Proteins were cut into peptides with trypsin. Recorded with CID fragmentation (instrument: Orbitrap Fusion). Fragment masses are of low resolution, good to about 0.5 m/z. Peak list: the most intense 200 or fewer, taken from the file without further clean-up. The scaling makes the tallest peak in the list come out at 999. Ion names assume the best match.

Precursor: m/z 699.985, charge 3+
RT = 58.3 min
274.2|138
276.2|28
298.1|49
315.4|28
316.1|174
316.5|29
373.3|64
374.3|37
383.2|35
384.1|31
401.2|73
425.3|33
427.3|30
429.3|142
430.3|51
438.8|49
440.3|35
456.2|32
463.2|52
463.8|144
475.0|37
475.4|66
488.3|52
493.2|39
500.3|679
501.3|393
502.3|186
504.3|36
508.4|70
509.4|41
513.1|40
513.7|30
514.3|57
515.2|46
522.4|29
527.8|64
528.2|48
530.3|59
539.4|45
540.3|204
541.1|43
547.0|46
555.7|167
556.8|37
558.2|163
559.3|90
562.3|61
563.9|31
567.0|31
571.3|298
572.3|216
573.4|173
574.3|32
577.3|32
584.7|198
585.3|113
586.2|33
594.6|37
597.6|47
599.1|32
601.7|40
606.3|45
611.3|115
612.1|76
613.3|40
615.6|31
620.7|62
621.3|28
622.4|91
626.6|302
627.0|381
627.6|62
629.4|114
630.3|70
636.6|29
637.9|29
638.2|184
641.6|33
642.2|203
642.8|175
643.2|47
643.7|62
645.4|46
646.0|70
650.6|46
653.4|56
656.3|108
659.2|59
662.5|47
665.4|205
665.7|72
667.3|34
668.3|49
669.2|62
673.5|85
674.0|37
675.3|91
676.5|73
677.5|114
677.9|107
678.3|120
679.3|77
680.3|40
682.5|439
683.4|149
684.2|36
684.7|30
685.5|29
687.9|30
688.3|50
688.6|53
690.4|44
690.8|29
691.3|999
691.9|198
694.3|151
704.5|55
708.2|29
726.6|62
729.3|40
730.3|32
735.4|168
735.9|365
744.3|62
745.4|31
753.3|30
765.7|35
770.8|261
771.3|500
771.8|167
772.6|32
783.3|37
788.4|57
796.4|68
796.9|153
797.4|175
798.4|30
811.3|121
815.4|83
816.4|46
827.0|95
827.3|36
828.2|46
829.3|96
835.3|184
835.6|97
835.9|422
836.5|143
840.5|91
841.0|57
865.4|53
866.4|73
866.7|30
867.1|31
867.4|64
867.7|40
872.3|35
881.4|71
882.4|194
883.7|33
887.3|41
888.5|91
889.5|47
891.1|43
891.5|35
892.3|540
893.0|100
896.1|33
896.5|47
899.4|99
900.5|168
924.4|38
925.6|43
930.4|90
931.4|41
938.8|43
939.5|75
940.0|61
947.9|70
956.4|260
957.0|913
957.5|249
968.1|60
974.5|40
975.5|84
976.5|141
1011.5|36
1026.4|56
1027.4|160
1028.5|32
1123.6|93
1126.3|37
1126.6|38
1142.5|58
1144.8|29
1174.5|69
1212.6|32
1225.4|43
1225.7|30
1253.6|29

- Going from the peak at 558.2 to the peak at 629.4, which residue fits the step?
  Peak-to-peak difference 71.2; matches alanine (A), residue mass 71.0.

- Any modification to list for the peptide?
  Yes, record carbamidomethylation on C17.

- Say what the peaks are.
  429.3: b4 | 430.3: b4 13C | 493.2: y4 | 540.3: b5-H2O | 541.1: b5-H2O 13C | 558.2: b5 | 584.7: y11++ | 611.3: b6-H2O | 627.0: b13-H2O++ | 629.4: b6 | 638.2: y18+++ | 642.2: y12++ | 678.3: y13++ | 694.3: parent-H2O+++ | 729.3: y6 | 744.3: b7 | 745.4: b7 13C | 771.3: y15++ | 797.4: b8-H2O | 798.4: b8-H2O 13C | 815.4: b8 | 816.4: b8 13C | 835.3: y16++ | 892.3: y17++ | 930.4: b9 | 931.4: b9 13C | 956.4: y18++

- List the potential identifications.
  SVELEADADGGEPVVHC[Carbamidomethyl]TGR [95%]

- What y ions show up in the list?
  y4, y6, y11, y12, y13, y15, y16, y17 and y18.

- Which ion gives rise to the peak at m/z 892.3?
  The ion y17++ accounts for m/z 892.3: the last 17 residues (LEADADGGEPVVHCTGR), charge 2+.